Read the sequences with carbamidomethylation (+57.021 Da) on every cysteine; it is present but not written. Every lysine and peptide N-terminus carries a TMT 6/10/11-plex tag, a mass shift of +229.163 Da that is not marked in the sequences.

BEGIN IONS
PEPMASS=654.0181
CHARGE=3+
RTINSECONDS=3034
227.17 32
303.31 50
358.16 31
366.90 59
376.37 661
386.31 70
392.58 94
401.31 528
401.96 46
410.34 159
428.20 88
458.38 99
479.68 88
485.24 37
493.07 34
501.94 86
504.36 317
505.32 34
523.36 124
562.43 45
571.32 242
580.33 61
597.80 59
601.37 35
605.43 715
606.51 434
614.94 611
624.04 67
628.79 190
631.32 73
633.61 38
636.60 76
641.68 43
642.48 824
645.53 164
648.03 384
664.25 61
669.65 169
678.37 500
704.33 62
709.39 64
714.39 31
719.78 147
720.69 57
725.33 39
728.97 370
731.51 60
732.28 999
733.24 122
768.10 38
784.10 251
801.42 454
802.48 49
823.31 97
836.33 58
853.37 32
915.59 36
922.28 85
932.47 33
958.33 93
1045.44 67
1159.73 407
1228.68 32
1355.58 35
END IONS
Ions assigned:
m/z 376.37: y1 +K
m/z 504.36: y2 +Q
m/z 605.43: y3 +T
m/z 303.31: y3^2
m/z 801.42: y5 +PV
m/z 401.31: y5^2
m/z 915.59: y6 +N
m/z 458.38: y6^2
m/z 501.94: y7^2 +S
m/z 1228.68: y9 +PE
m/z 614.94: y9^2
m/z 631.32: b4
m/z 732.28: b5 +T
m/z 958.33: b7 +PE
m/z 479.68: b7^2
m/z 1045.44: b8 +S
m/z 523.36: b8^2
m/z 1159.73: b9 +N
m/z 580.33: b9^2
m/z 628.79: b10^2 +P
m/z 1355.58: b11 +V
m/z 678.37: b11^2
m/z 728.97: b12^2 +T
m/z 714.39: b5-H2O
m/z 571.32: b9-H2O^2
m/z 669.65: b11-H2O^2
m/z 719.78: b12-H2O^2
m/z 784.10: b13-H2O^2
m/z 648.03: prec-H2O^3
m/z 505.32: y2 M+1
m/z 733.24: b5 M+1
m/z 802.48: y5 M+1
Best hit: SDQATPESNPVTQK [99%]
Modifications: only the fixed ones
Elemental formula: C77[13C]8H140N20[15N]2O30
Explained intensity: 72%
Bonds covered: 9 of 13
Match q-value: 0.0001
Species: Mus musculus
Residues the ladder does not order: S1-A4, P6-E7

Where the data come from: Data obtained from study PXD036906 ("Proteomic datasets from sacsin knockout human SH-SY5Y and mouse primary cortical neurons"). The analysed material came from Mus musculus. Lysates acetone precipitated, reduced, alkylated, trypsin digested, TMT labelled and mixed, high pH reversed-phase fractionated into 24 concatenated fractions; nanoLC C18 on Orbitrap Fusion Lumos in SPS-MS3 mode. Cleavage enzyme: trypsin. Spectra were acquired by CID fragmentation. The fragment scans are low resolution (about ±0.5 m/z).